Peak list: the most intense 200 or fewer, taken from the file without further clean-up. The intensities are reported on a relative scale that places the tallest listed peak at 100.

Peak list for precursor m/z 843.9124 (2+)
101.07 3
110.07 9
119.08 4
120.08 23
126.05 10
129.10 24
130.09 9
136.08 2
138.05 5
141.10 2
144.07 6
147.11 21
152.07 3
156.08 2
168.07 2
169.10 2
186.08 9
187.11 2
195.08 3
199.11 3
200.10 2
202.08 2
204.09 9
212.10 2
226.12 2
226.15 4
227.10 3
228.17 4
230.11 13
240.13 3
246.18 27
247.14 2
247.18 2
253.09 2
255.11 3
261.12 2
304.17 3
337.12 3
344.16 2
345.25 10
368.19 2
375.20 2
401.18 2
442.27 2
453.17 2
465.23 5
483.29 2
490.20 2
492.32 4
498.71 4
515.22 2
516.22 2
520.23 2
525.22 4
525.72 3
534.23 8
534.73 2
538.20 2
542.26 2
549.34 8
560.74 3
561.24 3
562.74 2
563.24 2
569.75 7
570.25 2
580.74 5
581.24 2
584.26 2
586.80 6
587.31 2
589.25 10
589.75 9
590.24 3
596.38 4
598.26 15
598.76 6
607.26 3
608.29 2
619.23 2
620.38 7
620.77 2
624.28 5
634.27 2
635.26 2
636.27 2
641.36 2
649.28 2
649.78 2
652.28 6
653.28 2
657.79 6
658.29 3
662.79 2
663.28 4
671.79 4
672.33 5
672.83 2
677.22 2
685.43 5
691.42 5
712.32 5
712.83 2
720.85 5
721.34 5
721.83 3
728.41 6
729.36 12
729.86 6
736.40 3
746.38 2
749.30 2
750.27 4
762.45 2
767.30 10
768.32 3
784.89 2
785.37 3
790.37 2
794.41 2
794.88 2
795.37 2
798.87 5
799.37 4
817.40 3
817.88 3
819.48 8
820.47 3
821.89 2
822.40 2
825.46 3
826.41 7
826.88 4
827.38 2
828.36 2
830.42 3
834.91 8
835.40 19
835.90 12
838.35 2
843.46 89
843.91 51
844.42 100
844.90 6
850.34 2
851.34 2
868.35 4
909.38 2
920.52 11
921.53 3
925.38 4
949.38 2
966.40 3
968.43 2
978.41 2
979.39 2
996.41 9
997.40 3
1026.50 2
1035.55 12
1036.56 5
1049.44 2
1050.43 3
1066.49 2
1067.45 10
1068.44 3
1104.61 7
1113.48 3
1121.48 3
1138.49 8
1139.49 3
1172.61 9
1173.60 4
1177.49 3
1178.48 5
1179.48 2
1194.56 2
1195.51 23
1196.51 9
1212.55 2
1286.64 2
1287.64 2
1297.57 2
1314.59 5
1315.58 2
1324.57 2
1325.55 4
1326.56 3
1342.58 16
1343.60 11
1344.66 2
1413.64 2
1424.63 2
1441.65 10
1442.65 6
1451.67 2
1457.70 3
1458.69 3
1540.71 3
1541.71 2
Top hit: TQNGNHDTGAAAGFVVK
Estimated confidence: 99%
Alternative assignments: none close
Modified residues: none
Formula: C71H111N23O25
Error: -1.1 ppm
Backbone bonds with an ion: 15 of 16
Protein: Vigilin-like (LOC103524542, A0A3Q0IN41)
Position in protein: 941-957
Taxon: Diaphorina citri
Measured neutral mass: 1685.810 Da
Stretches of unproven order: T1-Q2
Annotation: parent(2+) M+1 at 844.42, parent(2+) at 843.91, y2 at 246.18, y1-H2O at 129.10, b13 at 1195.51, imm F at 120.08, y1 at 147.11, parent-NH3(2+) at 835.40, b14 at 1342.58, b13(2+) at 598.26, b2 at 230.11, y11 at 1035.55, parent-NH3(2+) M+1 at 835.90, y15(2+) at 729.36, y10 at 920.52, b11 at 1067.45, b7 at 767.30, b13-H2O(2+) at 589.25, b15 at 1441.65, y3 at 345.25, b10 at 996.41, y12 at 1172.61, b13 M+1 at 1196.51, b13-H2O(2+) M+1 at 589.75, y1-NH3 at 130.09, imm H at 110.07, b12 at 1138.49, b11(2+) at 534.23, parent-H2O(2+) at 834.91, y5 at 549.34, y9 at 819.48, b12(2+) at 569.75, y6 at 620.38, b6 at 652.28, b13(2+) M+1 at 598.76, y15(2+) M+1 at 729.86, b15 M+1 at 1442.65, y12(2+) at 586.80, y15-NH3(2+) at 720.85, a14 at 1314.59, y7 at 691.42, b13-NH3 at 1178.48, b15-H2O(2+) at 712.32, b14(2+) at 671.79, y2-H2O at 228.17, b8 at 868.35, b14-NH3(2+) at 663.28, b11-H2O(2+) at 525.22, y12 M+1 at 1173.60, y4 at 492.32, b7-NH3 at 750.27, b9 at 925.38, b10(2+) at 498.71, b14-NH3 at 1325.55, b11-H2O(2+) M+1 at 525.72, int(GFV) at 304.17, b16 at 1540.71, y15 at 1457.70, b12 M+1 at 1139.49, y10 M+1 at 921.53, b12-NH3(2+) at 561.24, imm Q at 101.07, y15 M+1 at 1458.69, b14-NH3 M+1 at 1326.56, y9 M+1 at 820.47, b11-NH3 at 1050.43, b13-H2O at 1177.49, b12-H2O(2+) at 560.74, a14 M+1 at 1315.58, b11(2+) M+1 at 534.73, b15-H2O(2+) M+1 at 712.83, int(AGFV) at 375.20, b6-H2O at 634.27, b10-H2O at 978.41, a15 at 1413.64, b11-H2O at 1049.44, b4 at 401.18, b6 M+1 at 653.28, y13 at 1286.64, b8-NH3 at 851.34, int(HD) at 253.09, y13 M+1 at 1287.64, y12(2+) M+1 at 587.31, y8 at 762.45, int(FV) at 247.14, b6-NH3 at 635.26, b15-NH3 at 1424.63, b2-H2O at 212.10, int(GAA) at 200.10, b10-NH3(2+) at 490.20, b3 at 344.16, b12(2+) M+1 at 570.25, b10-NH3 at 979.39, b14-H2O at 1324.57, y2 M+1 at 247.18, b8-H2O at 850.34, b16 M+1 at 1541.71, b13-NH3 M+1 at 1179.48, b7-H2O at 749.30, b5 at 515.22

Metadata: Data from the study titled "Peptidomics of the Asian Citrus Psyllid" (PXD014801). Origin (species): Diaphorina citri. Peptides extracted with phenol, chloroform/methanol or TCA/acetone methods, separated by centrifugal ultrafiltration, desalted, and analysed by high-resolution LC-MS/MS on an Orbitrap Fusion Lumos. No protease digestion was performed before the peptides were measured. Recorded on Orbitrap Fusion Lumos.